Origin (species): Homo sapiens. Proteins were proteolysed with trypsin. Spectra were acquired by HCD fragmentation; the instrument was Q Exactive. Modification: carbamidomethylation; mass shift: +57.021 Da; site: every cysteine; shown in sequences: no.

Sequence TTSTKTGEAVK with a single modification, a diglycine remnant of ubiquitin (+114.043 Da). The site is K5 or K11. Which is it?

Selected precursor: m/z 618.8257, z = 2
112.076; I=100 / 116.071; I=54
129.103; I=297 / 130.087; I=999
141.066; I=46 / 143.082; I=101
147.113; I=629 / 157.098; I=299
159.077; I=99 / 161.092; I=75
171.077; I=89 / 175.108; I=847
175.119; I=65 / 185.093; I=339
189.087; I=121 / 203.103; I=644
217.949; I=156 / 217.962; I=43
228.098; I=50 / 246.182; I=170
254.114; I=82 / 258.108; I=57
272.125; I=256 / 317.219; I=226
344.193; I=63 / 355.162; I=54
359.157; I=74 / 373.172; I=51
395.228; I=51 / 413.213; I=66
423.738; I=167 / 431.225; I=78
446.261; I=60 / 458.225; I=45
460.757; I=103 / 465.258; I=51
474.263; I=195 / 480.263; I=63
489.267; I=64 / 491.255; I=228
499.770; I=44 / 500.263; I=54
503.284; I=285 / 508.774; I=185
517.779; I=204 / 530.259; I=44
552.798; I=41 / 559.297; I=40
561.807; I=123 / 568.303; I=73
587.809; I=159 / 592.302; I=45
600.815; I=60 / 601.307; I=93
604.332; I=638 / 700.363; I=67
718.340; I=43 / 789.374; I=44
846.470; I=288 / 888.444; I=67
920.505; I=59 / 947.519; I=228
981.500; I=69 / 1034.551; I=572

Site: K5. Peptide: TTSTK(+114.04)TGEAVK. ion(s): y1 at 147.113, y5 at 503.284 and y6 at 604.332 | fits: K5 | does not fit: K11.

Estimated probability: 99%
Marked peaks: y1-H2O = 129.103 | y1-NH3 = 130.087 | int TG-H2O = 141.066 | y1 = 147.113 | int TG = 159.077 | int TS-CO = 161.092 | int TS-H2O = 171.077 | a2 = 175.108 | b2-H2O = 185.093 | int TS = 189.087 | b2 = 203.103 | y2 = 246.182 | int GEA = 258.108 | b3-H2O = 272.125 | y3 = 317.219 | int TK(+114.04) = 344.193 | int TGEA = 359.157 | b4-H2O = 373.172 | int STK(+114.04)-H2O = 413.213 | y7++ = 423.738 | int STK(+114.04) = 431.225 | y4 = 446.261 | y8-H2O++ = 465.258 | y8++ = 474.263 | y5 = 503.284 | y9-H2O++ = 508.774 | y9++ = 517.779 | int K(+114.04)TGE = 530.259 | y10-H2O++ = 559.297 | y10++ = 568.303 | y6 = 604.332 | y7 = 846.470 | y8 = 947.519 | y9 = 1034.551